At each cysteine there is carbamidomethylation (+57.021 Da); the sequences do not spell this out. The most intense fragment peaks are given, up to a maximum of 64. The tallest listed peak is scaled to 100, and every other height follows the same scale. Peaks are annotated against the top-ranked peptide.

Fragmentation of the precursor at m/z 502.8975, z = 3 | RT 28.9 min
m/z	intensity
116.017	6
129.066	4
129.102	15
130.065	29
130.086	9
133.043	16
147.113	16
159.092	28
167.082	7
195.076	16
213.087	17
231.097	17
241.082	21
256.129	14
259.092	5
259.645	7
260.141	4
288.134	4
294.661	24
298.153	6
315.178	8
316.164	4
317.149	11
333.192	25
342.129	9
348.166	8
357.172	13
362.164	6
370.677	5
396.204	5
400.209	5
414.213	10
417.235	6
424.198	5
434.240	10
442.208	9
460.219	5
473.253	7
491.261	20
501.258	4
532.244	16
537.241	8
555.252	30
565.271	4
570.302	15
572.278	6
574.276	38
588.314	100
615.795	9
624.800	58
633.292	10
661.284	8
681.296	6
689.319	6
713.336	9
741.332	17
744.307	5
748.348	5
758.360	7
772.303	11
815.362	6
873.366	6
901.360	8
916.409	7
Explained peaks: 147.113 -> y1+ +K, 333.192 -> y2+ +W, 434.240 -> y3+ +T, 491.261 -> y4+ +G, 588.314 -> y5+ +P, 294.661 -> y5++, 748.348 -> y6+ +C, 574.276 -> y9++ +GRW, 624.800 -> y10++ +T, 689.319 -> y11++ +E, 259.092 -> b2+ +EE, 129.102 -> y1-H2O+, 130.086 -> y1-NH3+, 316.164 -> y2-NH3+, 473.253 -> y4-H2O+, 570.302 -> y5-H2O+, 916.409 -> y7-H2O+, 565.271 -> y9-H2O++, 615.795 -> y10-H2O++, 241.082 -> b2-H2O+, 342.129 -> b3-H2O+, 555.252 -> b5-H2O+, 741.332 -> b6-H2O+, 901.360 -> b7-H2O+, 231.097 -> a2+, 256.129 -> int. PGT, 260.141 -> int. TW-CO, 288.134 -> int. TW, 315.178 -> int. TGR, 400.209 -> int. GRW, 442.208 -> int. PGTW, 501.258 -> int. TGRW, 133.043 -> imm C(cam), 159.092 -> imm W
Sequence: EETGRWCPGTWK [secure, 99%]
Calculated mass: 1505.6721 Da | Precursor error: -1.0 ppm | Cleavages seen: 9 of 11 | Order not shown by the fragments: G4-W6

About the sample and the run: Sample conditions: run type: standard. Fragmentation type: HCD. No biological sample was used; the peptides were synthesised.